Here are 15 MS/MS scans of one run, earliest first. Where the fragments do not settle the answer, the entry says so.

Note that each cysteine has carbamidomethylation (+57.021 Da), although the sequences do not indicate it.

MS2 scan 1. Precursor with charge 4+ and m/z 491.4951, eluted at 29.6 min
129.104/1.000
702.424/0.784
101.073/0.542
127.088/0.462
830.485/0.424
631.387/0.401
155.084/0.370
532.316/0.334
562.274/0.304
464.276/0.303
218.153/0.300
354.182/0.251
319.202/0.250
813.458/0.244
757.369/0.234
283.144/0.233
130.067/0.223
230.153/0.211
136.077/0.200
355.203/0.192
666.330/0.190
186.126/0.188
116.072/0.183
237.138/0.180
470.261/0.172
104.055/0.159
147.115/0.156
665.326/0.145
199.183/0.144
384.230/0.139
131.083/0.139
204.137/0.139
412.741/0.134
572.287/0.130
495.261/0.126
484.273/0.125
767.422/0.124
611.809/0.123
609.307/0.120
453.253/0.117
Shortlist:
  VHVHTEHPGEVMNYGQK picked at isotope +1, very likely
Theoretical neutral mass: 1960.9214 Da | Share of listed intensity explained: 29% | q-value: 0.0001 | From protein: DAK2 domain-containing protein (RAK27_17205, A0AAW9K3M9) | Observed mass: 1961.951 Da (M+1 peak)
Fragment assignments:
101.07  immonium Q
104.06  immonium M
129.10  y1-H2O
136.08  immonium Y
147.12  y1
237.14  b2
495.26  y4
562.27  b10++
609.31  y5
611.81  b11++

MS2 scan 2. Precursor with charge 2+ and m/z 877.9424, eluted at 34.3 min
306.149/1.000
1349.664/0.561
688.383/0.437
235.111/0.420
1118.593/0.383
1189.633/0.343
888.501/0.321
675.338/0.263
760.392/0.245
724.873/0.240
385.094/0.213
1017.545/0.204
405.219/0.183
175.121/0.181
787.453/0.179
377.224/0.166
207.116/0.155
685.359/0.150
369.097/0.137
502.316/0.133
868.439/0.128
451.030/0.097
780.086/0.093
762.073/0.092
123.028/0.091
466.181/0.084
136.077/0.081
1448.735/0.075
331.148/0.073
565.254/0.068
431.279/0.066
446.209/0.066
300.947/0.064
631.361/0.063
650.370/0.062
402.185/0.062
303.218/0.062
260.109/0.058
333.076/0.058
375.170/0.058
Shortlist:
  AYAVCATETVGEAQKR picked at isotope +1, near certain
Theoretical neutral mass: 1752.8465 Da | Share of listed intensity explained: 83% | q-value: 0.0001 | From protein: 33 kDa chaperonin (hslO, A0AAW9K0G2) | Observed mass: 1753.870 Da (M+1 peak)
Fragment assignments:
136.08  immonium Y
175.12  y1
207.12  a2
235.11  b2
260.11  internal VC
303.22  y2
306.15  b3
331.15  internal AVC
377.22  a4
402.19  internal AVCA
405.22  b4
431.28  y3
502.32  y4
565.25  b5
631.36  y5
675.34  y12++
688.38  y6
724.87  y13++
760.39  y14++
787.45  y7
868.44  precursor-H2O++
888.50  y8
1017.55  y9
1118.59  y10
1189.63  y11
1349.66  y12
1448.74  y13

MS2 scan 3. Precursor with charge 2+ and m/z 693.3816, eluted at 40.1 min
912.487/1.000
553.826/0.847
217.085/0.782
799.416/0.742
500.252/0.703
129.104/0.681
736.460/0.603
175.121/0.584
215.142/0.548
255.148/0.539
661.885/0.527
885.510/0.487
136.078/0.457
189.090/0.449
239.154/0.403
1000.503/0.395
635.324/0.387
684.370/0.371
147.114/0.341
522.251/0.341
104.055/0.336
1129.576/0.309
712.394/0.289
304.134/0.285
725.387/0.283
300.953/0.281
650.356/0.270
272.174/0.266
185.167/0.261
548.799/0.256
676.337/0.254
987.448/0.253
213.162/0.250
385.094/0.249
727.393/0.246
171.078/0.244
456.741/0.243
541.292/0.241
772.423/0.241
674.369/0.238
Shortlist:
  VREDIVCQLPR picked at isotope +1, near certain
Theoretical neutral mass: 1383.7293 Da | Share of listed intensity explained: 26% | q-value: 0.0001 | From protein: Ribosomal RNA small subunit methyltransferase G (rsmG, A0AAW9JVH6) | Observed mass: 1384.749 Da (M+1 peak)
Fragment assignments:
175.12  y1
239.15  b2-NH3
255.15  y2-NH3
272.17  y2
500.25  b4
684.37  precursor-NH3++
772.42  y6
885.51  y7
1000.50  b8
1129.58  y9

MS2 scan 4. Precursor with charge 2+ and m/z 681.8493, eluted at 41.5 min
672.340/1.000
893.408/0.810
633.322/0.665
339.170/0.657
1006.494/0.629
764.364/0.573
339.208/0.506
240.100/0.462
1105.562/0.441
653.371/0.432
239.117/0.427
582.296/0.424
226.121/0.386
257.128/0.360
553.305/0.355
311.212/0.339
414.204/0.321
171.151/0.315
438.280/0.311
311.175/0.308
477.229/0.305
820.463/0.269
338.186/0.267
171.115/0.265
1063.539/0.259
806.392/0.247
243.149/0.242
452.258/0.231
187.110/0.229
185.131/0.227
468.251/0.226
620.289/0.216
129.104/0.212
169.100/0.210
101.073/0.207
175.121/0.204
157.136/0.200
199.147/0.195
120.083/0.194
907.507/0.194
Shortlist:
  QQVIEMGVACAR picked at isotope +1, near certain
Theoretical neutral mass: 1360.6591 Da | Share of listed intensity explained: 52% | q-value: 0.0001 | From protein: LacI family DNA-binding transcriptional regulator (RAK27_08050, A0AAW9JQ64) | Observed mass: 1361.684 Da (M+1 peak)
Fragment assignments:
101.07  a1
171.12  internal VA
175.12  y1
239.12  b2-H2O
240.10  b2-NH3
257.13  b2
338.19  b3-H2O
339.17  b3-NH3
452.26  b4-NH3
477.23  y4
633.32  y6
672.34  precursor-H2O++
764.36  y7
893.41  y8
1006.49  y9
1105.56  y10

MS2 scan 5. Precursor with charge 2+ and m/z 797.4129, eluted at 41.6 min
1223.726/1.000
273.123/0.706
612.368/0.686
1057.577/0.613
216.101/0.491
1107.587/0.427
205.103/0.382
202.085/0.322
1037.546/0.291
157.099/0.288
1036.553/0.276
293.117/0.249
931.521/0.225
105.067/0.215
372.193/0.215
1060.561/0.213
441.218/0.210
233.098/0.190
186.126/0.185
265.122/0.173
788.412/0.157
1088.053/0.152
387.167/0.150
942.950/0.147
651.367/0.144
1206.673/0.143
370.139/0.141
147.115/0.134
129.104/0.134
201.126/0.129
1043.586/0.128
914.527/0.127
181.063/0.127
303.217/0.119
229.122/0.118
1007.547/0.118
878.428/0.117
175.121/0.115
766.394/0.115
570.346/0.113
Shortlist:
  GSGNAVAGETVAM(ox)VVSK picked at isotope +1, very likely
Theoretical neutral mass: 1591.7876 Da | Share of listed intensity explained: 17% | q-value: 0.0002 | From protein: PTS glucose transporter subunit IIA (RAK27_14305, A0AAW9JSN9) | Observed mass: 1592.811 Da (M+1 peak)
Fragment assignments:
129.10  y1-H2O
147.12  y1
202.09  b3
370.14  b5-NH3
387.17  b5
1036.55  y10
1043.59  y11-CH4SO
1107.59  y11

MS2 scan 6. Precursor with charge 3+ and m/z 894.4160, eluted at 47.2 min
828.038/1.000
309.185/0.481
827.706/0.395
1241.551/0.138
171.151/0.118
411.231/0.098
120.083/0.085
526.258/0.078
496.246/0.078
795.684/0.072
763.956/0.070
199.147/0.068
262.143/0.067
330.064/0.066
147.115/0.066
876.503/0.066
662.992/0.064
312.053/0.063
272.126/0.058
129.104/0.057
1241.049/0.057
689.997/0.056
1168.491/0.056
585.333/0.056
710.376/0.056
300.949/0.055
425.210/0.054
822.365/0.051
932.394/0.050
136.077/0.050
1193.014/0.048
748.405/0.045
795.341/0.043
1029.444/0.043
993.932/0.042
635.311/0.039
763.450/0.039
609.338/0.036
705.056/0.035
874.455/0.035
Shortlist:
  VVPPCDVYEACGGCQ(deam)LQHLAYDK picked at isotope +1, likely
  VVPPCDVYEACGGCQLQHLAYDK picked at isotope +2, long shot
From protein: 23S rRNA (Uracil(1939)-C(5))-methyltransferase RlmD (rlmD, A0AAW9K162) | Observed mass: 2680.226 Da (M+1 peak)
Fragment assignments (first sequence):
129.10  y1-H2O
136.08  immonium Y
147.12  y1
171.15  a2
199.15  b2
262.14  y2
425.21  y3
496.25  y4
609.34  y5
795.68  y20+++
828.04  y21+++
874.46  y7
1193.01  y20++
1241.55  y21++

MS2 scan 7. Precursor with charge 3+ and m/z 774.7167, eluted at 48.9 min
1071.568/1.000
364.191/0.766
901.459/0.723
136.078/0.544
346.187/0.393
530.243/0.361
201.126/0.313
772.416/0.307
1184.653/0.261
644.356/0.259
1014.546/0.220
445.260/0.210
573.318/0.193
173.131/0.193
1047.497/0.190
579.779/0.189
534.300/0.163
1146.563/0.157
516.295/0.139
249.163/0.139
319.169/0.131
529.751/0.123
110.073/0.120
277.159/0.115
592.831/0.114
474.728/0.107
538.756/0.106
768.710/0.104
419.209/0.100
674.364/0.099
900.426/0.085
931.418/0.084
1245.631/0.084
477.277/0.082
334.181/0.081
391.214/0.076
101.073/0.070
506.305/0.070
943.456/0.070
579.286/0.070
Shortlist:
  QGIHPDYHQVVFMDTTTGFK picked at isotope +1, very likely
Theoretical neutral mass: 2320.0947 Da | Share of listed intensity explained: 34% | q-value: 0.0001 | From protein: Large ribosomal subunit protein bL31B (rpmE2, A0AAW9JW86) | Observed mass: 2321.128 Da (M+1 peak)
Fragment assignments:
101.07  a1
110.07  immonium H
136.08  immonium Y
277.16  y2-NH3
319.17  y6-NH3++
334.18  y3-NH3
419.21  b4-NH3
474.73  b8++
529.75  b9-H2O++
530.24  b9-NH3++
538.76  b9++
579.29  b10-H2O++
579.78  b10-NH3++
768.71  precursor-NH3+++
900.43  y8
931.42  b8-NH3
943.46  y16++
1047.50  y9
1146.56  y10
1245.63  y11

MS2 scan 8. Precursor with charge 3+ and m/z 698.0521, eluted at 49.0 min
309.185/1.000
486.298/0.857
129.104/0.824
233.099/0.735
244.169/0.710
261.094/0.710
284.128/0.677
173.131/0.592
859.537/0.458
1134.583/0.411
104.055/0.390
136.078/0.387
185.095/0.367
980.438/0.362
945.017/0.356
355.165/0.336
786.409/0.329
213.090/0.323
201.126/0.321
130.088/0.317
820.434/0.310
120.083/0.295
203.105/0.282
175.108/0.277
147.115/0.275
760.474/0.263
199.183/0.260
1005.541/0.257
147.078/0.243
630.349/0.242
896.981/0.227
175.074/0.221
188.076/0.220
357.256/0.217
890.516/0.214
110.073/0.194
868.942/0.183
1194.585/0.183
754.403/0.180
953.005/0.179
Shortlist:
  KAVADVAALLESHPQEIGDK picked at isotope +1, long shot
Observed mass: 2091.134 Da (M+1 peak)
Fragment assignments:
110.07  immonium H
130.09  y1-NH3
147.12  y1
754.40  y14++
786.41  y7

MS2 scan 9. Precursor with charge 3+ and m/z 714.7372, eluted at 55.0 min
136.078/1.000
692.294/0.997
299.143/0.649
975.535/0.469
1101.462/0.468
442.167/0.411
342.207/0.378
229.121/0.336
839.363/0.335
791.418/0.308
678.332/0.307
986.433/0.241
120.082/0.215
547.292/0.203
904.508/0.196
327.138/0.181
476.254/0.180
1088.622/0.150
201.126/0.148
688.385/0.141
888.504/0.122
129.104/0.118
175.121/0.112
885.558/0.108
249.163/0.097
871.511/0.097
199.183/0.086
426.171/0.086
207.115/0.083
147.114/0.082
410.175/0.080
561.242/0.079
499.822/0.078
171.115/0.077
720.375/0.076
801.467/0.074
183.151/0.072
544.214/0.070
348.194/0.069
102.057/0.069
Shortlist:
  QKEAVIATEGPLLIMAGAGSGK picked at isotope +1, very likely
Theoretical neutral mass: 2140.1562 Da | Share of listed intensity explained: 21% | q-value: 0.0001 | From protein: ATP-dependent DNA helicase (pcrA, A0AAW9K382) | Observed mass: 2141.190 Da (M+1 peak)
Fragment assignments:
102.06  immonium E
120.08  b2-H2O++
129.10  y1-H2O
147.11  y1
348.19  y4
476.25  y6
547.29  y7
678.33  y8
791.42  y9
888.50  b18-H2O++
904.51  y10

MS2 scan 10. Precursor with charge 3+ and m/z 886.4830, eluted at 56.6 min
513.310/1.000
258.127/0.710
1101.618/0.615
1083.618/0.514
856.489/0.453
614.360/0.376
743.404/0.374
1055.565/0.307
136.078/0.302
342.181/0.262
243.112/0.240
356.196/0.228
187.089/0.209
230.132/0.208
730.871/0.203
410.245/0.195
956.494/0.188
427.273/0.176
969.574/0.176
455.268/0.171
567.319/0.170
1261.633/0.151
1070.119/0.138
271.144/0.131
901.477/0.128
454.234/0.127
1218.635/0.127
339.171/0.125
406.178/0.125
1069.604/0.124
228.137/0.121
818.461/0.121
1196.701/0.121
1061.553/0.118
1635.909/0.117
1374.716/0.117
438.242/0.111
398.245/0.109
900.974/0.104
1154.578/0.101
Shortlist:
  AWLDENKVVYNQINLLETPPTAK picked at isotope +1, near certain
Theoretical neutral mass: 2655.3908 Da | Share of listed intensity explained: 65% | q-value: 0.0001 | From protein: Arsenate reductase family protein (RAK27_00465, A0AAW9JY41) | Observed mass: 2656.427 Da (M+1 peak)
Fragment assignments:
136.08  immonium Y
228.14  internal IN
230.13  a2
243.11  internal NQ
258.13  b2
356.20  internal NQI
398.25  y4-H2O
406.18  internal YNQ
513.31  y5
614.36  y6
730.87  b12++
743.40  y7
856.49  y8
900.97  b15++
901.48  b15++ isotope
956.49  b8
969.57  y9
1055.57  b9
1083.62  y10
1196.70  y11
1218.64  b10

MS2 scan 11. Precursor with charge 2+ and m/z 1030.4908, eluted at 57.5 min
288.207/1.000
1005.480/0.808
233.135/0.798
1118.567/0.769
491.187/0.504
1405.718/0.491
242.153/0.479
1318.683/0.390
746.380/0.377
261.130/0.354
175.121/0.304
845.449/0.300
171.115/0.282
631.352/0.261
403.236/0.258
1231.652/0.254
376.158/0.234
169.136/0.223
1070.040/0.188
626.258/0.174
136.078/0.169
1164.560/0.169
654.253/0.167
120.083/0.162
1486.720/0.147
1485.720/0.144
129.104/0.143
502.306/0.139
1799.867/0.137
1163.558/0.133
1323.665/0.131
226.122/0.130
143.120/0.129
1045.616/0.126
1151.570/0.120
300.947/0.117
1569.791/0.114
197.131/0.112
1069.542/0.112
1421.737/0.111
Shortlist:
  M(ox)IDDYSSLLCVDEVDIR picked at isotope +1, near certain
Theoretical neutral mass: 2057.9286 Da | Share of listed intensity explained: 70% | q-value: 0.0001 | From protein: Pur operon repressor (purR, A0AAW9K063) | Observed mass: 2058.967 Da (M+1 peak)
Fragment assignments:
136.08  immonium Y
175.12  y1
197.13  b2-CH4SO
233.14  a2
261.13  b2
288.21  y2
376.16  b3
403.24  y3
491.19  b4
502.31  y4
626.26  a5
631.35  y5
654.25  b5
746.38  y6
845.45  y7
1005.48  y8
1118.57  y9
1231.65  y10
1318.68  y11
1405.72  y12

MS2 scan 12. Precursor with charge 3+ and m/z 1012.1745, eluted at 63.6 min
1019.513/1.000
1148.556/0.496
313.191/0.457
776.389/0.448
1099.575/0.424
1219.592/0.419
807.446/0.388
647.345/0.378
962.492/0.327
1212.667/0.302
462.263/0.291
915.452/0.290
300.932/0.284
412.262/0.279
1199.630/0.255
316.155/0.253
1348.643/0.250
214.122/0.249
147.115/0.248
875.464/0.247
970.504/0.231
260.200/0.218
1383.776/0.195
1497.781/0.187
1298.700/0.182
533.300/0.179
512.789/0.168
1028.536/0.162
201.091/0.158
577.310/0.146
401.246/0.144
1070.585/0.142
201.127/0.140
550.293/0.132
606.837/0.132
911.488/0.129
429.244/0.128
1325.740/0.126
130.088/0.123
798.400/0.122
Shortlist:
  ISDIGESNVLALLSDSAEAEGSVENASDLK picked at isotope +1, near certain
Theoretical neutral mass: 3032.4673 Da | Share of listed intensity explained: 67% | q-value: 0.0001 | From protein: Ribonuclease J (rnj, A0AAW9K6W0) | Observed mass: 3033.502 Da (M+1 peak)
Fragment assignments:
130.09  y1-NH3
147.12  y1
201.09  internal AE
201.13  b2
214.12  internal NV
260.20  y2
316.16  b3
401.25  a4
429.24  b4
462.26  y4
533.30  y5
647.35  y6
776.39  y7
875.46  y8
915.45  b9
962.49  y9
1019.51  y10
1028.54  b10
1099.58  b11
1148.56  y11
1212.67  b12
1219.59  y12
1325.74  b13
1348.64  y13

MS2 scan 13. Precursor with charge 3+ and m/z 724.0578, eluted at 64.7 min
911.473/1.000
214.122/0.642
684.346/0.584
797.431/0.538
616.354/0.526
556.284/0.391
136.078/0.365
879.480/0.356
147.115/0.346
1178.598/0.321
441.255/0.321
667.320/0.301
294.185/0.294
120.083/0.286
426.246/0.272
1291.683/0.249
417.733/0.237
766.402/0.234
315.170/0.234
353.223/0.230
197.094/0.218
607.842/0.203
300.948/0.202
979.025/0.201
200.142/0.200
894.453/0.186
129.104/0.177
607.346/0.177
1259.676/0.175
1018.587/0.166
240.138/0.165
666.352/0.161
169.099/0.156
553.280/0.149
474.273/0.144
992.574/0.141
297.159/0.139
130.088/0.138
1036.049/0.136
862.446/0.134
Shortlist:
  VNTISHNILN(-nh3)GLNLQDFFK, likely
Observed mass: 2169.152 Da
Fragment assignments:
120.08  immonium F
129.10  y1-H2O
130.09  y1-NH3
147.12  y1
197.09  b2-NH3
214.12  b2
294.19  y2
297.16  b3-H2O
315.17  b3
441.26  y3
556.28  y4
667.32  y5-NH3
684.35  y5
797.43  y6
862.45  b8-NH3
879.48  b8
894.45  y7-NH3
911.47  y7
979.03  y17++
992.57  b9
1036.05  y18++
1178.60  y10
1291.68  y11

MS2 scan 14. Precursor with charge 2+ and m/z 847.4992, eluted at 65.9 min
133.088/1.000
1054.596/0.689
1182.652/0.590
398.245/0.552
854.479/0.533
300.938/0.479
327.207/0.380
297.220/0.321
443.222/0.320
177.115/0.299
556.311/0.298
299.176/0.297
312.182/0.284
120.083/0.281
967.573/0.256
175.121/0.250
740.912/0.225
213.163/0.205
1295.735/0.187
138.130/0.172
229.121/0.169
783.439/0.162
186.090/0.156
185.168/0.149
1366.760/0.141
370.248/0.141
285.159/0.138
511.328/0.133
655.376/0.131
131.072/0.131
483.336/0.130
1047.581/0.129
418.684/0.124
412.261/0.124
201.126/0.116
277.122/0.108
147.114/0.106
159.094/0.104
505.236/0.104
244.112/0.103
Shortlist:
  VLNALQSLAQVLMHR picked at isotope +1, near certain
Theoretical neutral mass: 1691.9505 Da | Share of listed intensity explained: 63% | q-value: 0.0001 | From protein: RNA-binding protein KhpB (jag, A0AAW9K8E4) | Observed mass: 1692.984 Da (M+1 peak)
Fragment assignments:
175.12  y1
185.17  a2
186.09  internal NA
201.13  internal SL
213.16  b2
299.18  internal LNA
312.18  y2
327.21  b3
370.25  a4
398.25  b4
412.26  internal LNAL
443.22  y3
483.34  a5
511.33  b5
556.31  y4
655.38  y5
740.91  y13++
783.44  y6
854.48  y7
967.57  y8
1054.60  y9
1182.65  y10
1295.74  y11
1366.76  y12

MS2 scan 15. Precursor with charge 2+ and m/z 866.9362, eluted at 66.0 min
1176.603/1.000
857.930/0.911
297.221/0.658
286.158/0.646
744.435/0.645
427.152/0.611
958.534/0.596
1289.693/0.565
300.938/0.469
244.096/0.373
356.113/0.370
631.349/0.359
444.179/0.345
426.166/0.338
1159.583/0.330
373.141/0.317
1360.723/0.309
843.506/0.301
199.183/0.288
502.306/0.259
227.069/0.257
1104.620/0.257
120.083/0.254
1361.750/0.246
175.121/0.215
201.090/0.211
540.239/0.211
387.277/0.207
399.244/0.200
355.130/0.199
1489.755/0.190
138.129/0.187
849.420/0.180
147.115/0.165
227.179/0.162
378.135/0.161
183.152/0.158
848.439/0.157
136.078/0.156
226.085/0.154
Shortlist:
  QDEAIW(diox)DVLEDVIR, very likely
Theoretical neutral mass: 1731.8315 Da | Precursor error: +15.2 ppm | Share of listed intensity explained: 67% | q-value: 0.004 | From protein: DNA-directed RNA polymerase subunit beta' (rpoC, A0AAW9JXY1) | Observed mass: 1731.858 Da
Fragment assignments:
175.12  y1
201.09  internal EA
226.09  b2-H2O
227.07  b2-NH3
244.10  b2
355.13  b3-H2O
356.11  b3-NH3
373.14  b3
387.28  y3
426.17  b4-H2O
427.15  b4-NH3
444.18  b4
502.31  y4
540.24  b5-NH3
631.35  y5
744.44  y6
843.51  y7
857.93  precursor-H2O++
958.53  y8
1159.58  y9-NH3
1176.60  y9
1289.69  y10
1360.72  y11

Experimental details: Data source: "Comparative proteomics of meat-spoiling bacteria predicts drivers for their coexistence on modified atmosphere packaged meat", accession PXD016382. The sample: material: bacterial cells; medium: meat simulation medium; time: exponential growth phase. enzyme=trypsin. The fragmentation method was HCD, and the measurements were made on Q Exactive HF-X.